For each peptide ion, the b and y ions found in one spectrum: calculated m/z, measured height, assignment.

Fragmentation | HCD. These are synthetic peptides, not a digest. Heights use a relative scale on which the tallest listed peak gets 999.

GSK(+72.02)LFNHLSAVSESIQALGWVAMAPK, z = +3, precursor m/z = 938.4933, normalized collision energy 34
145.061	11	b2
147.113	166	y1
244.166	999	y2
315.203	551	y3
345.177	188	b3
446.243	225	y4
458.261	66	b4
485.261	98	b8(2+)
517.280	374	y5
528.777	39	b9(2+)
564.296	85	b10(2+)
605.329	67	b5
613.830	66	b11(2+)
616.349	203	y6
657.346	74	b12(2+)
721.867	12	b13(2+)
765.383	41	b14(2+)
802.428	260	y7
821.925	16	b15(2+)
856.431	213	b7
859.449	763	y8
921.473	73	b17(2+)
922.982	25	y18(2+)
969.515	287	b8
972.534	394	y9
1043.571	392	y10
1056.547	220	b9
1099.566	65	b20(2+)
1127.584	482	b10
1171.629	273	y11
1184.618	24	b22(2+)
1226.653	601	b11
1284.713	52	y12
1313.685	77	b12
1371.745	42	y13
1442.727	103	b13
1500.788	18	y14
1529.759	113	b14
1587.820	20	y15
1642.844	49	b15

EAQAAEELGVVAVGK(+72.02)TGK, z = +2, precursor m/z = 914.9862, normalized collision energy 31
147.113	134	y1
201.087	220	b2
204.134	153	y2
305.182	452	y3
329.146	490	b3
400.183	284	b4
471.220	281	b5
505.298	133	y4
562.320	999	y5
600.262	163	b6
661.388	351	y6
729.305	197	b7
732.425	602	y7
831.493	537	y8
841.933	3	b17(2+)
842.389	63	b8
850.465	10	y17(2+)
899.411	116	b9
930.562	199	y9
987.583	930	y10
998.479	48	b10
1097.547	29	b11
1100.667	298	y11
1229.710	179	y12
1358.753	291	y13
1429.790	189	y14
1500.827	153	y15

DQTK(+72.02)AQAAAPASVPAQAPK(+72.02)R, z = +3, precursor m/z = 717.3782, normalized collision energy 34
175.119	64	y1
236.648	8	y3(2+)
244.093	43	b2
372.680	11	b6(2+)
408.198	50	b7(2+)
420.240	115	y7(2+)
443.717	31	b8(2+)
469.775	9	y8(2+)
472.288	57	y3
479.235	11	b9(2+)
527.762	11	b10(2+)
543.325	62	y4
545.257	13	b4
597.336	15	y11(2+)
616.294	37	b5
671.383	87	y5
742.421	67	y6
744.352	31	b6
815.389	50	b7
839.473	999	y7
886.427	63	b8
938.542	28	y8
957.464	135	b9
1025.574	57	y9
1096.611	20	y10
1193.664	99	y11

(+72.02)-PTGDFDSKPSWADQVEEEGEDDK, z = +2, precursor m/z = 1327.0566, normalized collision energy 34
147.113	388	y1
170.081	538	b1
262.140	732	y2
271.129	546	b2
377.167	319	y3
443.177	999	b4
563.231	707	y5
590.246	210	b5
692.273	430	y6
821.316	245	y7
950.359	400	y8
1049.427	311	y9
1733.714	399	y15

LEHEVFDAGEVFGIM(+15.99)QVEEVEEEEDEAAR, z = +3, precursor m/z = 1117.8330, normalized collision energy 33
175.119	355	y1
246.156	173	y2
317.193	208	y3
380.193	126	b3
446.236	560	y4
509.235	510	b4
561.263	231	y5
608.304	500	b5
690.305	364	y6
755.372	283	b6
819.348	460	y7
870.399	264	b7
941.436	362	b8
948.391	582	y8
998.458	224	b9
1077.433	999	y9
1127.500	713	b10
1176.501	577	y10
1177.521	262	y20(2+)
1226.569	411	b11
1305.544	521	y11
1373.637	167	b12
1430.659	248	b13
1434.587	979	y12
1533.655	252	y13
1661.714	114	y14

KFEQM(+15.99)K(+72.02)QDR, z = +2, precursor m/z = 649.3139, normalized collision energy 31
175.119	999	y1
276.171	359	b2
290.146	301	y2
340.657	24	b5(2+)
405.213	266	b3
418.204	297	y3
511.732	3	y7(2+)
533.272	96	b4
562.258	37	b8(2+)
585.266	263	y8(2+)
618.321	517	y4
680.307	34	b5
765.356	370	y5
880.423	29	b6
893.415	473	y6
1008.482	100	b7
1022.457	855	y7
1123.509	70	b8
1169.526	874	y8

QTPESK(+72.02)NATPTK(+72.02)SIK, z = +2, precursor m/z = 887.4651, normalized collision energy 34
147.113	230	y1
230.114	154	b2
260.197	45	y2
347.229	209	y3
547.345	105	y4
648.393	85	y5
745.445	999	y6
772.912	348	y13(2+)
846.493	309	y7
917.530	277	y8
1031.573	472	y9
1231.689	135	y10
1318.721	336	y11
1447.764	59	y12
1544.817	225	y13